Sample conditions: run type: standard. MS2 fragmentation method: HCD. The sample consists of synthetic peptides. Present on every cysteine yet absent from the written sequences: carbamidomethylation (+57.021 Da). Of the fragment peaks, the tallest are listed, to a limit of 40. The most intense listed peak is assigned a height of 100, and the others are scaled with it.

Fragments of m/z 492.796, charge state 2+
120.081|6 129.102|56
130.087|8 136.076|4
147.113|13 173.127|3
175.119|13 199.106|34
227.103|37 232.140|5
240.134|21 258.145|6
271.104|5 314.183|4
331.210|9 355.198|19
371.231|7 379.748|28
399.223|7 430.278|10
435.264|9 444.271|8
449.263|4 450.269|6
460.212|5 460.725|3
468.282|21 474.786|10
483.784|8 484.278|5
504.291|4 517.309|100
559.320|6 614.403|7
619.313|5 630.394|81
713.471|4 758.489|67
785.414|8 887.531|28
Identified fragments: 175.119: y1, 199.106: a2, 227.103: b2, 232.140: y2, 240.134: int EK-18, 258.145: int EK, 314.183: y3-17, 331.210: y3, 355.198: b3, 371.231: y7-17^2, 379.748: y7^2, 430.278: y4, 435.264: y8-18^2, 444.271: y8^2, 450.269: b4-18, 468.282: b4, 484.278: prec-17^2, 517.309: y5, 630.394: y6, 758.489: y7, 887.531: y8
Best candidate: PEKISVVGR 99%
Modified residues: none | Calculated mass: 983.5764 Da | Bond coverage: 8 of 8 | Precursor neutral mass: 983.577 Da